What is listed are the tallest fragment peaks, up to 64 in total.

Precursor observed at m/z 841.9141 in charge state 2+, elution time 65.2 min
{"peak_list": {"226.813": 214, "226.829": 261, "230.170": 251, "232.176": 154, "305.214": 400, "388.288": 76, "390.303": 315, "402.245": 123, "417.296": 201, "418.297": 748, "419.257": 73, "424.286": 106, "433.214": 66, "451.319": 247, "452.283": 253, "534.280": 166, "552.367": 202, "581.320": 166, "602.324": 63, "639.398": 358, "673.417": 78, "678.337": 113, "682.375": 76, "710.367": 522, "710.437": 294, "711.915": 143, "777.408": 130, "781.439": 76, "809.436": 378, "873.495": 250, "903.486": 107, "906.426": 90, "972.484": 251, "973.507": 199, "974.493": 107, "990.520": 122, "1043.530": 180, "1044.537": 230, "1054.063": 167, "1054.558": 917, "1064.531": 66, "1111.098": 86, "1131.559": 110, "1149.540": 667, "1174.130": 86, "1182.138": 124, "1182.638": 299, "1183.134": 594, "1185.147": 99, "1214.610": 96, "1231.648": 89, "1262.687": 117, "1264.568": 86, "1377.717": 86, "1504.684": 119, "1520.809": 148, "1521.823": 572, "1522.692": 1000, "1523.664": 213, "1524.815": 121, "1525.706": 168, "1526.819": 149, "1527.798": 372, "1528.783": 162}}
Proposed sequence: [+304.2071]-NDGSVWTWGSGGR (prob. 0.90)
Modifications: a TMTpro tag on the N-terminus
Elemental formula: C67[13C]7H108N20[15N]2O23
Monoisotopic mass: 1681.8133 Da
Error: +0.2 ppm
Bonds covered: 6 of 12
Protein: Putative UVB-resistance protein (Bd2486, Q6MKB8)
Protein's organism: Bdellovibrio bacteriovorus
Precursor neutral mass: 1681.814 Da
Residues the ladder does not order: G3-S4, W6-T7, G9-R13
What each peak is:
intact tag	305.214
b1	419.257
y5	433.214
b2	534.280
b4	678.337
b5	777.408
y8	906.426
b7	1064.531
y11	1149.540
y12	1264.568
Looks chimeric with: [+304.2071]-LPASVSEDK[+304.2071]SSLTAENLR (3+), giving y3 402.245, y5 602.324, b4 673.417, y8 903.486, y9 990.520

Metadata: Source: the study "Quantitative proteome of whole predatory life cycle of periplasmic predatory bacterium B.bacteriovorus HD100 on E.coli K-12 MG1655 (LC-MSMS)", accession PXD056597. Taxon: Bdellovibrio bacteriovorus HD100. Sample details: strain: HD100 and K-12 MG1655; material: cell pellet; genotype: wild type; medium: Ca/HEPES buffer. The protease here was trypsin. Source instrument: Orbitrap Fusion Lumos.